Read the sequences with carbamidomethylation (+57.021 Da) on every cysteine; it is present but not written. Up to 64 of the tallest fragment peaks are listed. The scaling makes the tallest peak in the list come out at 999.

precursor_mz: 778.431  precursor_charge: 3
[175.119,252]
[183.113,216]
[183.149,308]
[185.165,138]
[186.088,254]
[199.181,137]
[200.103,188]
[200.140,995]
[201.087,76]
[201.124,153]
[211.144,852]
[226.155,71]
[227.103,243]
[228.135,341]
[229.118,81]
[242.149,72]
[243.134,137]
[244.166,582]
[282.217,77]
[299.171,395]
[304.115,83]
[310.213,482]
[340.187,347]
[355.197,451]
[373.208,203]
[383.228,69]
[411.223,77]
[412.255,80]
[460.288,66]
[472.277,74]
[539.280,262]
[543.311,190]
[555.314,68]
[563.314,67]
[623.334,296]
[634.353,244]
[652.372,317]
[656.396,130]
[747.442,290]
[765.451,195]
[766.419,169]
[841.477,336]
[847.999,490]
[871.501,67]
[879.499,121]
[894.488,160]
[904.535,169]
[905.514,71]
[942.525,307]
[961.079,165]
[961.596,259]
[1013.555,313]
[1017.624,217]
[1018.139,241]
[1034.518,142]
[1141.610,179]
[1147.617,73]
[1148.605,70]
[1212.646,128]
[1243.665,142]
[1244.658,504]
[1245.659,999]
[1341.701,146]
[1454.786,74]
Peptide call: NLPELAQLLEAQATGQLAVEPK (prob. 0.99)
Elemental formula: C103H173N27O34; Calculated monoisotopic mass: 2332.2638 Da; Share of listed intensity explained: 40%; Bonds covered: 14 of 21; Protein: Tetratricopeptide repeat protein (MXAN_3438, Q1D6T8); Location: 1275-1296; Neutral mass: 2332.271 Da
Peak assignments:
200.14 → a2
226.16 → y2-H2O
228.14 → b2
244.17 → y2
299.17 → int GQL
340.19 → int LPE
355.20 → y3-H2O
373.21 → y3
411.22 → int PELA
412.26 → int QLAV
472.28 → y4
539.28 → int PELAQ
543.31 → y5
656.40 → y6
766.42 → b7
841.48 → y8
879.50 → b8
942.53 → y9
1013.56 → y10
1141.61 → y11
1212.65 → y12
1341.70 → y13
1454.79 → y14

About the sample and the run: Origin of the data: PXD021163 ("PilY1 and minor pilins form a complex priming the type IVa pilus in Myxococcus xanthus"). The origin of the sample is Myxococcus xanthus DK 1622. Conditions of this sample: strain: DK1622 derivative. The sample was digested using trypsin. These spectra were measured on Q Exactive.